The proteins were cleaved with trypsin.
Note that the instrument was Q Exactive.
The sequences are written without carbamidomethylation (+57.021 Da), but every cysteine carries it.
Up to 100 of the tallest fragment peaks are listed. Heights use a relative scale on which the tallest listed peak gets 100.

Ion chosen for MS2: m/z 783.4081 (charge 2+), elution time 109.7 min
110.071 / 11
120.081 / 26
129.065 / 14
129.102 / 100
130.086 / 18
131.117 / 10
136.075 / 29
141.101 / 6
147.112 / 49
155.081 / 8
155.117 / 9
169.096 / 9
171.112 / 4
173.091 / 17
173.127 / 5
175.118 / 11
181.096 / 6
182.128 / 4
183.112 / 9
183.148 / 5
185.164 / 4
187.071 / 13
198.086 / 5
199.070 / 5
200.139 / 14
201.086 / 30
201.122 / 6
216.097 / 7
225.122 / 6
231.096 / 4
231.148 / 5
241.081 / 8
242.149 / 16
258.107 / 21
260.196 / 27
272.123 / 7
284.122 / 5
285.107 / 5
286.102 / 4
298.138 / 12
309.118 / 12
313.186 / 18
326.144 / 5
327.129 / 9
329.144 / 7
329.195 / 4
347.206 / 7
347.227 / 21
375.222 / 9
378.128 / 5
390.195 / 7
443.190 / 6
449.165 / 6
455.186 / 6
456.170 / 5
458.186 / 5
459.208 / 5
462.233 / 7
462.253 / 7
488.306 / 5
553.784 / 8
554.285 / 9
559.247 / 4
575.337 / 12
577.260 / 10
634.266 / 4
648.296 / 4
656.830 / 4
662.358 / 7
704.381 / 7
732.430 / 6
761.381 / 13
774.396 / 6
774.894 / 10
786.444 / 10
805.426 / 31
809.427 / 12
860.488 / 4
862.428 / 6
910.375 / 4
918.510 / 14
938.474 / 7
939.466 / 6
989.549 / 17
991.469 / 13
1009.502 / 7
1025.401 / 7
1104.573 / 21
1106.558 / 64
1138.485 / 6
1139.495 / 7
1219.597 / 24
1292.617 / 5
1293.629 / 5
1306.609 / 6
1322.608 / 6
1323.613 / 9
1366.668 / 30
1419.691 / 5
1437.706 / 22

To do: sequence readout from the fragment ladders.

Precursor at m/z 783.4081 and 2+, hence neutral mass 1564.802 Da.

y series, C-terminal end first, starting from the mass of water plus a proton (19.018):
y1 147.112: +128.094 = K
y2 260.196: +113.084 = L/I
y3 347.227: +87.031 = S
y4 462.253: +115.026 = D
y5 575.337: +113.084 = L/I
y6 704.381: +129.044 = E
y7 805.426: +101.045 = T
y8 918.510: +113.084 = L/I
y9 989.549: +71.039 = A
y ion 1366.668: +377.119 = unidentified residues
y ion 1437.706: +71.038 = A
The gap from the last y ion to the whole peptide (MH+) is 128.10, which corresponds to K

b ladder as read from the N-terminus, with a proton (1.007) as the base:
b2 200.139: +199.132 = possibly A + K (order not shown)
b3 347.206: +147.067 = F
b4 462.233: +115.027 = D
b5 577.260: +115.027 = D
b6 648.296: +71.036 = A
b7 761.381: +113.085 = L/I
b8 862.428: +101.047 = T
b9 991.469: +129.041 = E
b ion 1306.609: +315.140 = possibly E + W (order not shown)
b ion 1419.691: +113.082 = L/I
What is left from the last b ion to MH+ less water: 128.11 = K

Match: KAFDDAITELDSIK, calculated mass 1564.798 Da. These steps cannot tell L from I.

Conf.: 99%
Assigned peaks:
129.10  y1-H2O
147.11  y1
805.43  y7
1366.67  y12
260.20  y2
120.08  imm. F
1437.71  y13
347.23  y3
130.09  y1-NH3
989.55  y9
918.51  y8
200.14  b2
761.38  b7
991.47  b9
575.34  y5
577.26  b5
774.89  precursor-NH3(2+)
183.11  b2-NH3
347.21  b3
704.38  y6
462.23  b4
462.25  y4
449.17  internal AFDD
774.40  precursor-H2O(2+)
862.43  b8
1306.61  b12
378.13  internal FDD
459.21  internal TELD
1419.69  b13
648.30  b6
182.13  b2-H2O
329.20  b3-H2O
559.25  b5-H2O
Looks chimeric with: AEAGEPAEFSIWTR (2+, m/z 782.38): y1 175.12, b2 201.09, b3 272.12, b4 329.14, b5 458.19, y5 662.36, y6 809.43, y7 938.47, y8 1009.50, y9 1106.56, y11 1292.62